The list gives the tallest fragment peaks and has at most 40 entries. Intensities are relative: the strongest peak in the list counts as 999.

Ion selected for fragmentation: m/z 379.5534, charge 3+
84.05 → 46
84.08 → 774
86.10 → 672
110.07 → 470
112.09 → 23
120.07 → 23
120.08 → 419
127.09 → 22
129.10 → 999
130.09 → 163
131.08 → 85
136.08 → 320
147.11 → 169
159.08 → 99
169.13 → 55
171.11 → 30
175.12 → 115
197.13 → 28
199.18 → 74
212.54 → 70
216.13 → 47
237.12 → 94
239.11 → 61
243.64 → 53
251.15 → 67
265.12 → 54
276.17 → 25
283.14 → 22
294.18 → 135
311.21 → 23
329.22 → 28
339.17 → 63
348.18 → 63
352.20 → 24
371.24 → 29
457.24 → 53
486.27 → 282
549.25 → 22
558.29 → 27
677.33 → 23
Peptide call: SKLLHTYFK, probability 99%
Elemental formula: C55H85N13O13
Mass error: -0.5 ppm
Cleavages seen: 7 of 8
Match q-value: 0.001
Neutral mass: 1135.638 Da
Order not shown by the fragments: S1-K2
Marked peaks:
| m/z | ion |
|---|---|
| 147.11 | y1 |
| 294.18 | y2 |
| 457.24 | y3 |
| 558.29 | y4 |
| 348.18 | y5++ |
| 216.13 | b2 |
| 329.22 | b3 |
| 129.10 | y1-H2O |
| 130.09 | y1-NH3 |
| 276.17 | y2-H2O |
| 677.33 | y5-H2O |
| 339.17 | y5-H2O++ |
| 311.21 | b3-H2O |
| 237.12 | int(TY-CO) |
| 239.11 | int(HT) |
| 251.15 | int(LH) |
| 265.12 | int(TY) |
| 352.20 | int(LHT) |
| 549.25 | int(HTYF) |
| 84.08 | Imm-K-NH3 |
| 86.10 | Imm-L/I |
| 110.07 | Imm-H |
| 120.08 | Imm-F |
| 136.08 | Imm-Y |

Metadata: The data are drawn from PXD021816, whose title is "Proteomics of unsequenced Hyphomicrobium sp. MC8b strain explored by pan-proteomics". Material from Hyphomicrobium sp. MC8b was analysed. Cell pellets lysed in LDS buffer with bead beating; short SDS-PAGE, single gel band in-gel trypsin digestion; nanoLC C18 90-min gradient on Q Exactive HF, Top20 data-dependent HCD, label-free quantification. Sample conditions: strain: MC8b; material: cells; medium: mineral minimal medium; time: exponential phase; genome: PRJEB40967. Proteins were digested with trypsin. Instrument for these spectra: Q Exactive HF.